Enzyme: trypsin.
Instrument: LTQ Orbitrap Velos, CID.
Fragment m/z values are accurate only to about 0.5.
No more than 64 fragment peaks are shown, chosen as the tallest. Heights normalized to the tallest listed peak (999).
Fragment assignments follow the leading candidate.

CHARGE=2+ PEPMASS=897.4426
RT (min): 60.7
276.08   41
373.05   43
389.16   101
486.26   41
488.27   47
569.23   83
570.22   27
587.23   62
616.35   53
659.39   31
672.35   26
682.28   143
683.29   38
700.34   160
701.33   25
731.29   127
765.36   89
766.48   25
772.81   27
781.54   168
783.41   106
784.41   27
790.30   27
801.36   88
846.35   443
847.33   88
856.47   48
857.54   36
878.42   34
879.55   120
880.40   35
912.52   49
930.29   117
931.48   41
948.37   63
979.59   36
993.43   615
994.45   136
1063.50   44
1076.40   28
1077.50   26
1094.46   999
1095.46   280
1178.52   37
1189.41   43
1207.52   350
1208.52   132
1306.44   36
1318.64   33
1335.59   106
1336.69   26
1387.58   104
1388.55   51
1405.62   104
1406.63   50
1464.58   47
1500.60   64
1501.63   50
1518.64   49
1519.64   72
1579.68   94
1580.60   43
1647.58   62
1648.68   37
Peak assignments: 276.08 -> y2 | 389.16 -> y3 | 488.27 -> y4 | 569.23 -> b5-18 | 587.23 -> b5 | 616.35 -> y5 | 672.35 -> a6 | 682.28 -> b6-18 | 700.34 -> b6 | 701.33 -> b6 iso1 | 731.29 -> y6 | 781.54 -> y13-18(2+) | 783.41 -> b7-18 | 790.30 -> y13(2+) | 801.36 -> b7 | 846.35 -> y7 | 847.33 -> y7 iso1 | 930.29 -> b8-18 | 948.37 -> b8 | 993.43 -> y8 | 994.45 -> y8 iso1 | 1063.50 -> b9 | 1076.40 -> y9-18 | 1094.46 -> y9 | 1095.46 -> y9 iso1 | 1178.52 -> b10 | 1207.52 -> y10 | 1208.52 -> y10 iso1 | 1306.44 -> b11 | 1318.64 -> y11-17 | 1335.59 -> y11 | 1336.69 -> y11 iso1 | 1387.58 -> b12-18 | 1405.62 -> b12 | 1406.63 -> b12 iso1 | 1464.58 -> y12 | 1500.60 -> b13-18 | 1518.64 -> b13 | 1579.68 -> y13 | 1580.60 -> y13 iso1 | 1647.58 -> b14 | 1648.68 -> b14 iso1
Peptide matches:
1. TIDEQLTFDDQVIEK | almost certain, 99%
Modified residues: none
Molecular formula: C78H124N18O30
Calculated mass: 1792.8731 Da
Error: -1.4 ppm
Share of listed intensity explained: 85%
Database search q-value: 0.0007
Measured neutral mass: 1792.871 Da
Order not shown by the fragments: T1-I2